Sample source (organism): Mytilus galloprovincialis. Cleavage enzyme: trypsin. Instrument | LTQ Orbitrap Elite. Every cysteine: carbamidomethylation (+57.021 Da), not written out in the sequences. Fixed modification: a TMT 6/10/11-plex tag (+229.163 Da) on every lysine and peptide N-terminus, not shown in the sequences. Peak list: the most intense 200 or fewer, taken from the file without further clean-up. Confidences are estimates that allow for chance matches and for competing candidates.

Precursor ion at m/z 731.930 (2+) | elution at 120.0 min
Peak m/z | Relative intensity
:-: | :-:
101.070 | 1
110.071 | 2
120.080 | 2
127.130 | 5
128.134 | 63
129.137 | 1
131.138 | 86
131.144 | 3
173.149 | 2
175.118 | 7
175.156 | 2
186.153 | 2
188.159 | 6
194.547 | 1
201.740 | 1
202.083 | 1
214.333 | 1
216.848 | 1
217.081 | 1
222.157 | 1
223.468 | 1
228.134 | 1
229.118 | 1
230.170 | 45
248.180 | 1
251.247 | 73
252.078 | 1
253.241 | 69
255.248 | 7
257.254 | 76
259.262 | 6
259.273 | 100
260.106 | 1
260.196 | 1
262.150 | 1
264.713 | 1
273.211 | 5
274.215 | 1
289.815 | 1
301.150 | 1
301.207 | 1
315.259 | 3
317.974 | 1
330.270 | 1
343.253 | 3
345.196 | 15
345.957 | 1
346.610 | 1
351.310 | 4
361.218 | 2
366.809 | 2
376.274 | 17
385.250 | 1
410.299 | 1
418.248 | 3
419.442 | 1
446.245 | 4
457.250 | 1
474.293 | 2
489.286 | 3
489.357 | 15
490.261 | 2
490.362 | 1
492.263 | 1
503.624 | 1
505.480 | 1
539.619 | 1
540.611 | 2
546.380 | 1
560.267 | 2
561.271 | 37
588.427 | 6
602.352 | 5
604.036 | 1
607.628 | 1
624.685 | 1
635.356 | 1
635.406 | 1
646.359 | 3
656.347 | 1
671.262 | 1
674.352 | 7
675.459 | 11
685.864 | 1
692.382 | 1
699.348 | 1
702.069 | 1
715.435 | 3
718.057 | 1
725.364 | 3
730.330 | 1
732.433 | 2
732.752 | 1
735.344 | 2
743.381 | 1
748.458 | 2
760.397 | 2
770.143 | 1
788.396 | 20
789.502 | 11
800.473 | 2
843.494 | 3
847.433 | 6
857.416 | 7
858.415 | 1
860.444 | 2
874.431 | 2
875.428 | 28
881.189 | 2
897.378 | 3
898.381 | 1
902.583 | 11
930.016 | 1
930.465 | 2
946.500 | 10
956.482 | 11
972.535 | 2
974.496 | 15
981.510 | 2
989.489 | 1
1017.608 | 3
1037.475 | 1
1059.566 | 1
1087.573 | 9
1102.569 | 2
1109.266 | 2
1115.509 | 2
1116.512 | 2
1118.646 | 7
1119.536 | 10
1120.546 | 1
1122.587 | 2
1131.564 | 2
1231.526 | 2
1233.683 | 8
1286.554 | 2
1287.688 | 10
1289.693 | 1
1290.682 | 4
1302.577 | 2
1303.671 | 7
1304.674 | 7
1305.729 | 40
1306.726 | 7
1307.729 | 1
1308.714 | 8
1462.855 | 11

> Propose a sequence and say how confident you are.
DTDLNSVLK, 0.99

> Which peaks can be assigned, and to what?
reporter: 127.130
reporter: 128.134
reporter: 129.137
reporter: 131.138
reporter: 131.144
tag ion: 230.170
NSV internal: 301.150
b1: 345.196
y1: 376.274
a2: 418.248
b2: 446.245
y2: 489.357
y2 13C: 490.362
b3: 561.271
y3: 588.427
a4: 646.359
b4-H2O: 656.347
b4: 674.352
y4: 675.459
a5: 760.397
b5: 788.396
y5: 789.502
a6: 847.433
b6-H2O: 857.416
b6-H2O 13C: 858.415
b6: 875.428
y6: 902.583
a7: 946.500
b7-H2O: 956.482
b7: 974.496
y7: 1017.608
b8: 1087.573
y8: 1118.646
p: 1462.855

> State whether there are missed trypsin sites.
None present.

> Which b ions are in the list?
b1, b2, b3, b4, b5, b6, b7 and b8.